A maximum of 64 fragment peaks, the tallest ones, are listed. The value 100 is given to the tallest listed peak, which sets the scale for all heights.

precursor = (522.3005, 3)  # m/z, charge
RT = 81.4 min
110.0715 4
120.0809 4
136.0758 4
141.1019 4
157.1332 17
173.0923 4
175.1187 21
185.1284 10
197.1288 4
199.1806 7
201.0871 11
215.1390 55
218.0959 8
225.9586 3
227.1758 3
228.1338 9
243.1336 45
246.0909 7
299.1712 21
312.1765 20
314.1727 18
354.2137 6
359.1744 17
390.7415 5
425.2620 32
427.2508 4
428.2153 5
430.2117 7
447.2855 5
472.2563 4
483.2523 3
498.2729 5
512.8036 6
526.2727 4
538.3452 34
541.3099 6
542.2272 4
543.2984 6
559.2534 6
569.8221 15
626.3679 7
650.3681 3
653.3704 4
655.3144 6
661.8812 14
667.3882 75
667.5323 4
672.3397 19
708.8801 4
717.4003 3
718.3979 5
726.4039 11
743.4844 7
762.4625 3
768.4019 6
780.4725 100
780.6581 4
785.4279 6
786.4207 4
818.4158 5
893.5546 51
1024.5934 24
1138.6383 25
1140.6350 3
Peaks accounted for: 175.12 y1, 312.18 y2, 425.26 y3, 538.35 y4, 667.39 y5, 780.47 y6, 390.74 y6^2, 893.55 y7, 447.29 y7^2, 1024.59 y8, 512.80 y8^2, 1138.64 y9, 569.82 y9^2, 626.37 y10^2, 661.88 y11^2, 726.40 y12^2, 243.13 b2, 314.17 b3, 427.25 b4, 672.34 b6, 785.43 b7, 1140.64 b10, 650.37 y5-17, 762.46 y6-18, 653.37 y11-17^2, 717.40 y12-18^2, 655.31 b6-17, 768.40 b7-17, 215.14 a2, 157.13 int. AL-28, 173.09 int. EA-28, 185.13 int. AL, 199.18 int. LL-28, 201.09 int. EA, 218.10 int. NM-28, 227.18 int. LL, 228.13 int. LN, 246.09 int. NM, 299.17 int. ALN, 359.17 int. LNM, 428.22 int. EALN, 430.21 int. ALNM, 472.26 int. LNML, 110.07 immonium H
Call: IEALNMLLEIIHR (high)
Mods: none; Chemical formula: C70H121N19O19S; Error: -0.6 ppm; Backbone bonds with an ion: 12 of 12; Order not fixed by the main ion series: none

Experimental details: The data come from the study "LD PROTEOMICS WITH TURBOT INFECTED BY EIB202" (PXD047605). Sample: Scophthalmus maximus. Sample details: material: liver lipid droplets; time: 48 hours post-injection; treatment: PBS injection (control). The digest was prepared with trypsin. Instrument: Q Exactive HF (fragmentation by HCD).